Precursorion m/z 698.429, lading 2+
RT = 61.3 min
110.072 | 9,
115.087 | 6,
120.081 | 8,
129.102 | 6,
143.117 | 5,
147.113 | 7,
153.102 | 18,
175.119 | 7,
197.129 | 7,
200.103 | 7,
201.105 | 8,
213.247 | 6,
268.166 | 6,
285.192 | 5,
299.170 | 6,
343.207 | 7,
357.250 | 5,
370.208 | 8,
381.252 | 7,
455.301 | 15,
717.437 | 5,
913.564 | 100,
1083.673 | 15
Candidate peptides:
  AAGLGLPVFVKPAR (0.99)
Modified residues: none
Chemical formula: C66H110N18O15
Calculated mass: 1394.8398 Da
Bonds covered: 7 of 13
Order taken from the database: A1-G3, P7-V8, F9-K11, P12-A13
Matched peaks: 913.564 is y8 | 1083.673 is y10 | 370.208 is b5 | 120.081 is F immonium | 200.103 is b3 | 381.252 is internal LGLP | 175.119 is y1 | 343.207 is y3 | 197.129 is internal PV | 115.087 is a2 | 299.170 is internal AGLG | 268.166 is internal GLP | 717.437 is y6

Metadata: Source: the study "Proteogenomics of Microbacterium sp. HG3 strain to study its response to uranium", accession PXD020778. The sample originates from Microbacterium sp. Conditions of this sample: strain: HG3. Proteins were proteolysed with trypsin. Acquisition was done on Q Exactive HF.